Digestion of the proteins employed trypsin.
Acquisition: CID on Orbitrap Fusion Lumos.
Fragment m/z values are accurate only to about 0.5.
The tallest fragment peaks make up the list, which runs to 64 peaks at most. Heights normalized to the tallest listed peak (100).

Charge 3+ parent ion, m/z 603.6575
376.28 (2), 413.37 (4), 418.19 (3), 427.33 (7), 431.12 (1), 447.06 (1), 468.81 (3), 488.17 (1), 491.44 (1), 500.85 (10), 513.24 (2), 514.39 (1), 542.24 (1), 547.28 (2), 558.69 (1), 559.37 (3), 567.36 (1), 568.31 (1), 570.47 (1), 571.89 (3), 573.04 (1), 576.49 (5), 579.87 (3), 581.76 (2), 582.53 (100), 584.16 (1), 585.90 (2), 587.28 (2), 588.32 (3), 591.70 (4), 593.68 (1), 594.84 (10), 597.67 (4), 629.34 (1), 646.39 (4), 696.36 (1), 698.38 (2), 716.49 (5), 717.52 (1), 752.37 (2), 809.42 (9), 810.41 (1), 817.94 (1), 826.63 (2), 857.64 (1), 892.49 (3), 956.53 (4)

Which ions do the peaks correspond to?
559.37 → y5
646.39 → y6
809.42 → y7
956.53 → y8
547.28 → y9 2+
716.49 → b5
427.33 → b6 2+
500.85 → b7 2+
582.53 → b8 2+
752.37 → b12-H2O 2+
717.52 → b5 M+1
810.41 → y7 M+1

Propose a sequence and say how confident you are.
[+229.1629]-QALSSHM[+15.9949]YSASLLR
Confidence: high, 99%

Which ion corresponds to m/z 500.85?
m/z 500.85: b7 2+, the first 7 residues (QALSSHM), charge 2+.

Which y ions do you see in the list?
y5, y6, y7, y8 and y9.

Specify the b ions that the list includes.
b5, b6, b7 and b8.

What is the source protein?
Mitotic checkpoint serine/threonine-protein kinase BUB1 (BUB1, O43683), residues 664 to 677.